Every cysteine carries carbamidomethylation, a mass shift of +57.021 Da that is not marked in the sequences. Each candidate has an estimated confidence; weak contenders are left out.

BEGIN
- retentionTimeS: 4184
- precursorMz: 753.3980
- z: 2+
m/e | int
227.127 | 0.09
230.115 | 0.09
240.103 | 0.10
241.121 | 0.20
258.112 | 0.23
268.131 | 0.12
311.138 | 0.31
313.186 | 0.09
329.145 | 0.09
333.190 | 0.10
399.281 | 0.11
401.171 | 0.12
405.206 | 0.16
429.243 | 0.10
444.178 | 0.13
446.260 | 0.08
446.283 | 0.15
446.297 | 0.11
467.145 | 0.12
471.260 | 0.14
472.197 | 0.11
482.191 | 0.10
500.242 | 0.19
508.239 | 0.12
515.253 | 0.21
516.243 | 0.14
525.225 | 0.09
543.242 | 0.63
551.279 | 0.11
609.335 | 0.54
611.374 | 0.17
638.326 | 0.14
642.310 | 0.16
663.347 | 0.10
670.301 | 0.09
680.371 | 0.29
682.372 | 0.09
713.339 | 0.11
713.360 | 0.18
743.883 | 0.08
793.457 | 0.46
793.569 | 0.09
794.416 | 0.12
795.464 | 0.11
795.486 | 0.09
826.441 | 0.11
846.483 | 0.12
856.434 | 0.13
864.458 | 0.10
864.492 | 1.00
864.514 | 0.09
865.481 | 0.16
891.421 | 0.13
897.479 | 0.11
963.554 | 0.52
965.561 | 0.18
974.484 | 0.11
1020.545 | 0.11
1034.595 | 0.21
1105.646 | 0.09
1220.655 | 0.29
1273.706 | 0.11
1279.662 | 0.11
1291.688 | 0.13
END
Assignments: 864.492 y8, 543.242 b6, 609.335 y5, 963.554 y9, 793.457 y7, 680.371 y6, 1220.655 y12, 1034.595 y10, 642.310 b7, 1291.688 y13, 401.171 b4, 268.131 b3-H2O, 846.483 y8-H2O, 713.339 b8, 1273.706 y13-H2O, 472.197 b5, 826.441 b9, 897.479 b10, 333.190 y3, 663.347 y6-NH3, 429.243 y4-NH3, 313.186 int AAVA, 329.145 int ADAA, 525.225 b6-H2O, 1105.646 y11
Sequences that fit:
1. DVADAAVALAYLGTR, confident
Mods: none | Chemical formula: C66H108N18O22 | Theoretical neutral mass: 1504.7886 Da | Precursor error: -4.7 ppm | Explained intensity: 53% | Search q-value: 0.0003 | Organism: Chlamydomonas reinhardtii | Precursor neutral mass: 1504.781 Da | Order not shown by the fragments: D1-V2, Y11-L12, G13-R15

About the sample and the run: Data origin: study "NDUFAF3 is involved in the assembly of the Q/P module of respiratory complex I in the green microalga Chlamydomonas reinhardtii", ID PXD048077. The sample originates from Chlamydomonas reinhardtii. Experimental condition: material: purified mitochondria; extract: immunoprecipitation eluate. The proteins underwent trypsin digestion. Tandem mass spectra were obtained on Q Exactive.